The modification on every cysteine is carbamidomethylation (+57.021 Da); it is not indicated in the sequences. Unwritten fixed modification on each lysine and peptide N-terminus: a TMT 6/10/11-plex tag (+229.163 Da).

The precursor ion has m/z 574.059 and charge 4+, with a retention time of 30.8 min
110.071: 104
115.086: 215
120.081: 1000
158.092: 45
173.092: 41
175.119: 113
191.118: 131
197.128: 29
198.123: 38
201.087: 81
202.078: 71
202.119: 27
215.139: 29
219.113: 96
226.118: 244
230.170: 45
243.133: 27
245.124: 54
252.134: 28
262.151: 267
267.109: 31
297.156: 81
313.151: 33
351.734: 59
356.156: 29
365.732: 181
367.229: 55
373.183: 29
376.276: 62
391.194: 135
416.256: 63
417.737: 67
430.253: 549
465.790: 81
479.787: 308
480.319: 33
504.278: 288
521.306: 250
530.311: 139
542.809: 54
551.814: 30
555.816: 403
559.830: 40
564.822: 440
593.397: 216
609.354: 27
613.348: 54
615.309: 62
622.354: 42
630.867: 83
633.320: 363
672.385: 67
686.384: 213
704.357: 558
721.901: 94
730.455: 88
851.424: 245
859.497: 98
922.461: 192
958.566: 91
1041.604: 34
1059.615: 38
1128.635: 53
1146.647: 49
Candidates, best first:
  HLIHEVTSPQAFAELESR	0.99
PTMs: only the fixed ones; Molecular formula: C99[13C]4H162N27[15N]O31; Theoretical neutral mass: 2292.2065 Da; Backbone bonds with an ion: 16 of 17; Neutral mass: 2292.207 Da
Annotated peaks:
110.071: 104 "immonium H"
115.086: 215 "none"
120.081: 1000 "immonium F"
158.092: 45 "y1-NH3"
173.092: 41 "internal AE-CO"
175.119: 113 "y1"
191.118: 131 "internal AF-CO"
197.128: 29 "none"
198.123: 38 "internal PQ-CO"
201.087: 81 "internal AE"
202.078: 71 "none"
202.119: 27 "none"
215.139: 29 "internal EL-CO"
219.113: 96 "internal AF"
226.118: 244 "internal PQ"
230.170: 45 "cleaved tag"
243.133: 27 "internal EL"
245.124: 54 "y2-NH3"
252.134: 28 "none"
262.151: 267 "y2"
267.109: 31 "internal HE"
297.156: 81 "internal PQA"
313.151: 33 "internal SPQ"
351.734: 59 "none"
356.156: 29 "none"
365.732: 181 "b4^2"
367.229: 55 "b1"
373.183: 29 "y3-H2O"
376.276: 62 "none"
391.194: 135 "y3"
416.256: 63 "none"
417.737: 67 "none"
430.253: 549 "b5^2"
465.790: 81 "none"
479.787: 308 "b6^2"
480.319: 33 "none"
504.278: 288 "y4"
521.306: 250 "b7-H2O^2"
530.311: 139 "b7^2"
542.809: 54 "none"
551.814: 30 "none"
555.816: 403 "none"
559.830: 40 "none"
564.822: 440 "b8-H2O^2"
593.397: 216 "b3"
609.354: 27 "none"
613.348: 54 "b9-H2O^2"
615.309: 62 "y5-H2O"
622.354: 42 "b9^2"
630.867: 83 "none"
633.320: 363 "y5"
672.385: 67 "none"
686.384: 213 "b10^2"
704.357: 558 "y6"
721.901: 94 "b11^2"
730.455: 88 "b4"
851.424: 245 "y7"
859.497: 98 "b5"
922.461: 192 "y8"
958.566: 91 "b6"
1041.604: 34 "b7-H2O"
1059.615: 38 "b7"
1128.635: 53 "b8-H2O"
1146.647: 49 "b8"

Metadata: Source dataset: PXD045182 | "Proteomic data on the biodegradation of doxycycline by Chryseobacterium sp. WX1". The sample comes from Chryseobacterium sp. P567. Recorded for this sample: strain: WX1; material: cells; time: 24 h; medium: doxycycline degradation medium. The protein sample was treated with trypsin for digestion. The mass spectrometer used was Orbitrap Exploris 480, with HCD as the fragmentation method.